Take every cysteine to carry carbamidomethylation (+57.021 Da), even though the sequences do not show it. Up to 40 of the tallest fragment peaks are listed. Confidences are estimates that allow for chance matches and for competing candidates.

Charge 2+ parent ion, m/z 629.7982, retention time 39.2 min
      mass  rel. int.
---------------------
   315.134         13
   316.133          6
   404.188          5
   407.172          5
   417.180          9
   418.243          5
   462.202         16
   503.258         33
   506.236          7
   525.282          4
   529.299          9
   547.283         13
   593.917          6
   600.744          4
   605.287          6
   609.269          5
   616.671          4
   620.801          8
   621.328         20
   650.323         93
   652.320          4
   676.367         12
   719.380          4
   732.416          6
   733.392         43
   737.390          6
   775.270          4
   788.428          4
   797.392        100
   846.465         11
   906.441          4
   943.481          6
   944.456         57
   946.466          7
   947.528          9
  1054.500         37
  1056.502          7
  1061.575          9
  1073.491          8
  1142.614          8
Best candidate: GEQFFFVNDR (prob. 0.99)
Mods: none
Formula: C58H79N15O17
Share of listed intensity explained: 59%
Bond coverage: 5 of 9
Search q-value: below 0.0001
From protein: DNA mismatch repair protein MutL (mutL, A5FNH2)
Position in protein: 248-257
Order taken from the database: G1-Q3, N8-R10
Labelled peaks:
315.134 b3
404.188 y3
462.202 b4
503.258 y4
609.269 b5
620.801 prec-H2O^2
650.323 y5
797.392 y6
944.456 y7
1054.500 y8-H2O

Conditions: The sample material stems from Flavobacterium johnsoniae. Proteins were subjected to digestion with trypsin. Measured on timsTOF Pro.